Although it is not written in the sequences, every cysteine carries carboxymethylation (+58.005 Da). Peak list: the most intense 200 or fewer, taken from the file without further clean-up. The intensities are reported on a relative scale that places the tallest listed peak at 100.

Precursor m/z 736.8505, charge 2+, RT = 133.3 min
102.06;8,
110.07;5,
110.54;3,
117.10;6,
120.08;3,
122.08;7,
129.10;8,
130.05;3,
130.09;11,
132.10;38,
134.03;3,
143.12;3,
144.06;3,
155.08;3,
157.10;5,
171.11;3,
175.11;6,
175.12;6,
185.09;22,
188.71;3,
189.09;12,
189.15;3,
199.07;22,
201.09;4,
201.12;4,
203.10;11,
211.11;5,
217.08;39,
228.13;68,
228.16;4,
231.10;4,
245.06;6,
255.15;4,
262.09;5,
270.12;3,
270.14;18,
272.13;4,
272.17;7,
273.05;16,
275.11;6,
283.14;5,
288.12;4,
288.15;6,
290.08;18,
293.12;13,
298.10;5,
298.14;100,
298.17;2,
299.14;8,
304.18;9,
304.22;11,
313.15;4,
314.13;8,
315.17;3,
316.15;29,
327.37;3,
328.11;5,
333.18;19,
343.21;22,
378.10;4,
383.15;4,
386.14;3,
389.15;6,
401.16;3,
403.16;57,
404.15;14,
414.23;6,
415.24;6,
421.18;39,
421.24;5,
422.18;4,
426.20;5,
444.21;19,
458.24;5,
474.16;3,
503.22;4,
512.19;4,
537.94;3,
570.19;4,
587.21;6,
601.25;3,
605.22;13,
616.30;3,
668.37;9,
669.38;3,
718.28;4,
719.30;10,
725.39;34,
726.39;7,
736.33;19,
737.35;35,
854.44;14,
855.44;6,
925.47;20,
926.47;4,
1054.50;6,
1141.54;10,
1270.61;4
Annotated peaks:
y1 +R 175.12
y2 +P 272.17
y3 +A 343.21
y4 +D 458.24
y6 +PL 668.37
y7 +G 725.39
y8 +E 854.44
y9 +A 925.47
y10 +E 1054.50
y11 +S 1141.54
y12 +E 1270.61
b2 +TT 203.10
y2-NH3 255.15
b2-H2O 185.09
b3-H2O 314.13
b4-H2O 401.16
b6-H2O 601.25
a2 175.11
E immonium 102.06
y6 13C 669.38
y7 13C 726.39
y8 13C 855.44
y9 13C 926.47
Candidate sequences:
  TTESEAEGPLDAPR, 99%
PTMs: none | Chemical formula: C60H97N17O26 | Calculated mass: 1471.6791 Da | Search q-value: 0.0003 | Residues the ladder does not order: P9-L10

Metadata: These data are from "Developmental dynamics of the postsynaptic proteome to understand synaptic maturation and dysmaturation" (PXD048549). Species listed for the study: Callithrix jacchus and Mus musculus. Sample details: health: normal; time: adult; extract: postsynaptic density fraction. Enzyme: trypsin. Note that the data were acquired on Q Exactive HF-X with HCD fragmentation.